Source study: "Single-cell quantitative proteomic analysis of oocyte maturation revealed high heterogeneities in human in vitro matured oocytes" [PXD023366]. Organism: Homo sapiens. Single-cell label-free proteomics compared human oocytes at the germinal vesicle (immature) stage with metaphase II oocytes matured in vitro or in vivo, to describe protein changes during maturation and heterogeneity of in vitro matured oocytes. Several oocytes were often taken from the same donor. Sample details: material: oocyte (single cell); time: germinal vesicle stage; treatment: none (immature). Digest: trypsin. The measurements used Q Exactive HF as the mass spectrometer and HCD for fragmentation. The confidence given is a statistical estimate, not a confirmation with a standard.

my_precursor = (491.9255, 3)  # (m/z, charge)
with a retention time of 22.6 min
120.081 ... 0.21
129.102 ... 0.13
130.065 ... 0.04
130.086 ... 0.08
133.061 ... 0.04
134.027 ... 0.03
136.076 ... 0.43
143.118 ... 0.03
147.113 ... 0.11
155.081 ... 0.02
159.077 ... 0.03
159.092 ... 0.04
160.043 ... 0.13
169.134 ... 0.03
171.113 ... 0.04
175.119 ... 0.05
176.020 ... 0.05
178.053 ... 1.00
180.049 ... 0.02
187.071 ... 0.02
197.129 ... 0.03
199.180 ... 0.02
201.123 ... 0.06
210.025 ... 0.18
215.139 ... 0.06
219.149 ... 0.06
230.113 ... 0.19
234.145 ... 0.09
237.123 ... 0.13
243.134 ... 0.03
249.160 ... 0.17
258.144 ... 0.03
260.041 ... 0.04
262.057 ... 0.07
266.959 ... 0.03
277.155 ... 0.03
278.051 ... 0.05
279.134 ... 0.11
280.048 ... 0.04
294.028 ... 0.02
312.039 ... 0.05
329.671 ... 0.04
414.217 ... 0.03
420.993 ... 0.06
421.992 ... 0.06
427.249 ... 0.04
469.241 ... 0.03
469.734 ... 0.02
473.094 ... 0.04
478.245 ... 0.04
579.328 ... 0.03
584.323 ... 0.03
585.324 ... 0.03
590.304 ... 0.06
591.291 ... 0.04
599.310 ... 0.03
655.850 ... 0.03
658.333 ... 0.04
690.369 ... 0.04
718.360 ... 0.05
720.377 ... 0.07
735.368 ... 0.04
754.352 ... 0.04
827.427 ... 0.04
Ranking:
- YLEIQHVEVESK: 0.99
Chemical formula: C66H104N16O22; Calculated mass: 1472.7511 Da; Explained intensity: 27%; Taxon: Homo sapiens; Precursor neutral mass: 1472.755 Da
Ion assignments: y1 147.113 | y2 234.145 | y6 690.369 | y7 827.427 | y7^2 414.217 | y8^2 478.245 | y10^2 599.310 | y11^2 655.850 | b2 277.155 | y1-H2O 129.102 | y1-NH3 130.086 | y8-H2O^2 469.241 | y8-NH3^2 469.734 | y10-H2O^2 590.304 | a2 249.160 | Y immonium 136.076